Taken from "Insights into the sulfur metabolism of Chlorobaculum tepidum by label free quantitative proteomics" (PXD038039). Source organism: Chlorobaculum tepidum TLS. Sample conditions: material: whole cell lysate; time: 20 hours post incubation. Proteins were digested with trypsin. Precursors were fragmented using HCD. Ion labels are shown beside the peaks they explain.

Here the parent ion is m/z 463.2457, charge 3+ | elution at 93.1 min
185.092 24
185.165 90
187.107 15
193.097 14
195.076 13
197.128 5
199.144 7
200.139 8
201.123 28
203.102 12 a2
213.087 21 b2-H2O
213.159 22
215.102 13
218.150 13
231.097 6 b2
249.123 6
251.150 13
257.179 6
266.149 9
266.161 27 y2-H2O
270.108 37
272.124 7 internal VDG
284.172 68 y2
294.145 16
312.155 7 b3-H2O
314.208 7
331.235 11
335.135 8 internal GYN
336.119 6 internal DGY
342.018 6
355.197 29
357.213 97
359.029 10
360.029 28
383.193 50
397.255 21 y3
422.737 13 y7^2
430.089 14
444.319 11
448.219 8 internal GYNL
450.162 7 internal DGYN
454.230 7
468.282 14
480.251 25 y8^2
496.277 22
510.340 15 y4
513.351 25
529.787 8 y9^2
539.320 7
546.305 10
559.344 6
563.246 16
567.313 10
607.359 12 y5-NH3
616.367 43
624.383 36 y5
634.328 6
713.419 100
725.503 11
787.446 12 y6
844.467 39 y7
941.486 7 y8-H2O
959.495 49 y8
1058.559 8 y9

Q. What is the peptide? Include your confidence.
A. ETVVDGYNLIHK
Conf.: confident, 99%
Other possibilities: none close
Likely co-fragmented peptide: IVPGDIIAK (2+, m/z 463.29): b2 (213.159) | y2 (218.150) | y3 (331.235) | y4 (444.319) | y5 (559.344) | y6 (616.367) | y7 (713.419)